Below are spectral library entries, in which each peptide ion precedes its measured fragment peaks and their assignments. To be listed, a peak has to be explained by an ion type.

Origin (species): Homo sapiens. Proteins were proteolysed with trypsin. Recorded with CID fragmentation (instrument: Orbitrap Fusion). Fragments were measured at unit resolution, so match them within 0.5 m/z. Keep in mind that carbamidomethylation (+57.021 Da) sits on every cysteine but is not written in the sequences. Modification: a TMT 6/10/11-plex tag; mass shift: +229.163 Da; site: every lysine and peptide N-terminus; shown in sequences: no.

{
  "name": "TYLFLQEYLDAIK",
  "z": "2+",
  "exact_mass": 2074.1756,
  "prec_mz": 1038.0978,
  "ms2": [[376.0, 329, "y1"], [489.0, 155, "y2"], [493.9, 200, "b2"], [560.0, 999, "y3"], [561.0, 275, "y3 isotope"], [607.0, 507, "b3"], [608.0, 165, "b3 isotope"], [675.0, 335, "y4"], [676.0, 99, "y4 isotope"], [754.0, 635, "b4"], [755.0, 293, "b4 isotope"], [788.1, 282, "y5"], [789.1, 109, "y5 isotope"], [867.1, 612, "b5"], [868.1, 284, "b5 isotope"], [951.1, 473, "y6"], [952.1, 242, "y6 isotope"], [995.2, 440, "b6"], [996.2, 269, "b6 isotope"], [1028.6, 160, "prec-H2O^2+"], [1080.2, 502, "y7"], [1081.2, 265, "y7 isotope"], [1124.2, 504, "b7"], [1125.2, 386, "b7 isotope"], [1191.3, 268, "y8-NH3"], [1192.3, 174, "y8-NH3 isotope"], [1208.3, 455, "y8"], [1209.3, 260, "y8 isotope"], [1287.3, 318, "b8"], [1288.3, 224, "b8 isotope"], [1321.4, 451, "y9"], [1322.4, 330, "y9 isotope"], [1400.4, 257, "b9"], [1401.4, 221, "b9 isotope"], [1468.5, 404, "y10"], [1469.5, 392, "y10 isotope"], [1515.4, 943, "b10"], [1516.4, 874, "b10 isotope"], [1581.6, 161, "y11"], [1582.6, 130, "y11 isotope"], [1586.5, 261, "b11"], [1587.4, 230, "b11 isotope"], [1699.6, 283, "b12"], [1700.6, 346, "b12 isotope"], [1744.6, 111, "y12"], [1745.6, 124, "y12 isotope"]]
}
Est. probability: 0.99